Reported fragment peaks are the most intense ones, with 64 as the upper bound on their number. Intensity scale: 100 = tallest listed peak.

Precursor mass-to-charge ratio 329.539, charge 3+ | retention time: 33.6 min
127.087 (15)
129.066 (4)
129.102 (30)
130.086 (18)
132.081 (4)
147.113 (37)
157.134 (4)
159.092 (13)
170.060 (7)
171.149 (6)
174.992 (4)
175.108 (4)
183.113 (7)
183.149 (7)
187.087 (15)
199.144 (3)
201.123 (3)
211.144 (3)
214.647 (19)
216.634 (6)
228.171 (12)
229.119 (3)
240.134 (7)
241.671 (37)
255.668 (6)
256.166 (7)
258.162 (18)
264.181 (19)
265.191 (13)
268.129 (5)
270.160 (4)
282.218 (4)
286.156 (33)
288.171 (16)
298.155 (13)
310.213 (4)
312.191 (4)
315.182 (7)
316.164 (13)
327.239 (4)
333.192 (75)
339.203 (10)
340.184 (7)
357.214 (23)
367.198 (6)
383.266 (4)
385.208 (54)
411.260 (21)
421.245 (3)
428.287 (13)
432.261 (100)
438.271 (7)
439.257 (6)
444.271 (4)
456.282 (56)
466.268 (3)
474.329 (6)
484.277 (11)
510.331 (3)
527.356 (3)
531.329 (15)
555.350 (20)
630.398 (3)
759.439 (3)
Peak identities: [(147.113, "y1 +K"), (333.192, "y2 +W"), (432.261, "y3 +V"), (216.634, "y3++"), (531.329, "y4 +V"), (630.398, "y5 +V"), (759.439, "y6 +E"), (444.271, "y7++ +K"), (228.171, "b2 +VK"), (357.214, "b3 +E"), (456.282, "b4 +V"), (555.350, "b5 +V"), (129.102, "y1-H2O"), (130.086, "y1-NH3"), (315.182, "y2-H2O"), (316.164, "y2-NH3"), (211.144, "b2-NH3"), (339.203, "b3-H2O"), (340.184, "b3-NH3"), (438.271, "b4-H2O"), (439.257, "b4-NH3"), (428.287, "a4"), (527.356, "a5"), (171.149, "internal VV-CO"), (199.144, "internal VV"), (201.123, "internal EV-CO"), (229.119, "internal EV"), (258.162, "internal VW-CO"), (286.156, "internal VW"), (159.092, "immonium W")]
Likeliest peptide: VKEVVVWK
Certainty: firm, 99%
Modified residues: none; Monoisotopic mass: 985.5961 Da; Intensity explained: 61%; Bond coverage: 7 of 7; Source protein: Sorting nexin-15 (SNX15, Q9NRS6); Measured neutral mass: 985.595 Da; Residues the ladder does not order: none

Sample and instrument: The sample analysed here came from Homo sapiens. Fragmentation technique: HCD.